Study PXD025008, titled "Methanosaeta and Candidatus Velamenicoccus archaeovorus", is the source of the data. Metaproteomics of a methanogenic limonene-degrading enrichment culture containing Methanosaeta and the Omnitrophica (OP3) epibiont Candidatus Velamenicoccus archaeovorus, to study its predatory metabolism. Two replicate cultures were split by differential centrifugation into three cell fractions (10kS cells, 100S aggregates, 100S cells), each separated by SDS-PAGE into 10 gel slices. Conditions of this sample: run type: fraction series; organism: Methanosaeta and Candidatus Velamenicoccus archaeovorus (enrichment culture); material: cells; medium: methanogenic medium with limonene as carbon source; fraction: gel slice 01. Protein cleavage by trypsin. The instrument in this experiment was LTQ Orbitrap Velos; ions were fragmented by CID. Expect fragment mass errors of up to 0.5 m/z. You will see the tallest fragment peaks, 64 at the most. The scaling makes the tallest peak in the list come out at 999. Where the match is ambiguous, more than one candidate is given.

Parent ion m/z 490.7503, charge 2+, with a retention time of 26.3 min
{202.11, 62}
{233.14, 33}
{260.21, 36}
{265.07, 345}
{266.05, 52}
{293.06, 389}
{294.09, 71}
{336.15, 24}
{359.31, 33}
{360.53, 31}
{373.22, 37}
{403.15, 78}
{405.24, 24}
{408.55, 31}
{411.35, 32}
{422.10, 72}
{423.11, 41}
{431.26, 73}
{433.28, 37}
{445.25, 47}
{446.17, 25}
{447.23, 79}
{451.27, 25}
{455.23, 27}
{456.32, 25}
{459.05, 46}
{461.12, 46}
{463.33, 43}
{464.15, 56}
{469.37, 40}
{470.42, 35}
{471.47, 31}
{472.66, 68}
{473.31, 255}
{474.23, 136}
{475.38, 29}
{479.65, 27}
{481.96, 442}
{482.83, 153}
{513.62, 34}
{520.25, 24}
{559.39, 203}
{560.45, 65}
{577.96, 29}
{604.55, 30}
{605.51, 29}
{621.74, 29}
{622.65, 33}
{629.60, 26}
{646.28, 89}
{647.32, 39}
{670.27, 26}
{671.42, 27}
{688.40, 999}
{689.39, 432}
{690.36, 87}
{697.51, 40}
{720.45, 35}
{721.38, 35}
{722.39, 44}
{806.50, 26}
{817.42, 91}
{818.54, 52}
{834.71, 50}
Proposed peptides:
  YEEAEVLK - almost certain
Molecular formula: C44H69N9O16
Calculated monoisotopic mass: 979.4862 Da
Backbone bonds with an ion: 5 of 7
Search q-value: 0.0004
Observed mass: 979.486 Da
Identified fragments: 260.21 y2; 359.31 y3; 559.39 y5; 688.40 y6; 817.42 y7; 293.06 b2; 422.10 b3; 721.38 b6; 265.07 a2; 481.96 precursor-18(2+); 560.45 y5 isotope; 689.39 y6 isotope; 818.54 y7 isotope